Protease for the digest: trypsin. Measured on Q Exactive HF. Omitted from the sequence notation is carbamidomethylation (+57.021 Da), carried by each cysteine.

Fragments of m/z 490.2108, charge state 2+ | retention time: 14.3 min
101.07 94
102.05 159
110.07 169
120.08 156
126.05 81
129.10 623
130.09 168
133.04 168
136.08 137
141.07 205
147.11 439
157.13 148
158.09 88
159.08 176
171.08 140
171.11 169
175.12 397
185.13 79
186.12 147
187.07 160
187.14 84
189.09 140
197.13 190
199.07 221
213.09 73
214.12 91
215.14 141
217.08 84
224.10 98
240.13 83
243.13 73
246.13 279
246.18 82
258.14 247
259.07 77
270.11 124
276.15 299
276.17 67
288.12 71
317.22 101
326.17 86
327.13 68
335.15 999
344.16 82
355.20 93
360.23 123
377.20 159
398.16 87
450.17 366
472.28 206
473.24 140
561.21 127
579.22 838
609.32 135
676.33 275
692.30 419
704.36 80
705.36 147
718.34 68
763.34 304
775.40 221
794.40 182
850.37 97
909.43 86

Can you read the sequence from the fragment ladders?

Taking the precursor at m/z 490.2108 with its charge of 2+, we get a neutral mass of 978.407 Da.

Reading from the C-terminal end, the y series starts at water plus a proton (19.018):
y1 175.12: +156.10 = R
y2 335.15: +160.03 = C(+57.02)
y3 450.17: +115.02 = D
y4 579.22: +129.05 = E
y5 692.30: +113.08 = L/I
y6 763.34: +71.04 = A
y7 850.37: +87.03 = S
Remaining mass between the last y ion and MH+: 129.04 = E

b-ion series, N-terminus onward, starting at 1.007 (a proton):
b2 217.08: +216.07 = a gap that fits D + T, or E + S (order open)
b3 288.12: +71.04 = A

For the matched peptide, ESALEDCR, the calculated mass is 978.408 Da. Telling L from I takes more than these masses.

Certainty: high, 99%
Interpreted peaks:
a1	102.05
C(cam) immonium	133.04
y1-NH3	158.09
y1	175.12
a2	189.09
b2-H2O	199.07
b2	217.08
b3-H2O	270.11
b3	288.12
y2	335.15
y3	450.17
y4-H2O	561.21
y4	579.22
y5	692.30
y6	763.34
y7	850.37
Likely also present: ADGQEYAVK (2+, m/z 490.74): y1 147.11, b2 187.07, y2 246.18, y3 317.22, y5 609.32, y7 794.40, y8 909.43